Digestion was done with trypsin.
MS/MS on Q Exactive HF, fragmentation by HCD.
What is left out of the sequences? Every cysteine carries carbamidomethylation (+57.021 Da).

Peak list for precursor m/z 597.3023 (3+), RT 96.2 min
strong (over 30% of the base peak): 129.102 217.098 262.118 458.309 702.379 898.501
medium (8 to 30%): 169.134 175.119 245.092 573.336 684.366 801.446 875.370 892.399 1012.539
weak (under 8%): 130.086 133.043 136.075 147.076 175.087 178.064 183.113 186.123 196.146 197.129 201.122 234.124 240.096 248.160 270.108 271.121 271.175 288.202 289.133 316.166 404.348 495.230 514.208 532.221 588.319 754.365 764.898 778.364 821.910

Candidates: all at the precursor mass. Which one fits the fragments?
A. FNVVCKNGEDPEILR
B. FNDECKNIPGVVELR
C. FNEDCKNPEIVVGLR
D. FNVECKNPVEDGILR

Which one? D, FNVECKNPVEDGILR.

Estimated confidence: near certain
Fragment ions: y1 at 175.119 | y2 at 288.202 | y4 at 458.309 | y5 at 573.336 | y6 at 702.379 | y7 at 801.446 | y8 at 898.501 | y9 at 1012.539 | y13(2+) at 764.898 | y14(2+) at 821.910 | b2 at 262.118 | b7 at 892.399 | b8(2+) at 495.230 | y2-NH3 at 271.175 | y6-H2O at 684.366 | b2-NH3 at 245.092 | b7-NH3 at 875.370 | a2 at 234.124 | int. PV-CO at 169.134 | int. PV at 197.129 | int. CK at 289.133 | int. ECKN at 532.221 | imm C(cam) at 133.043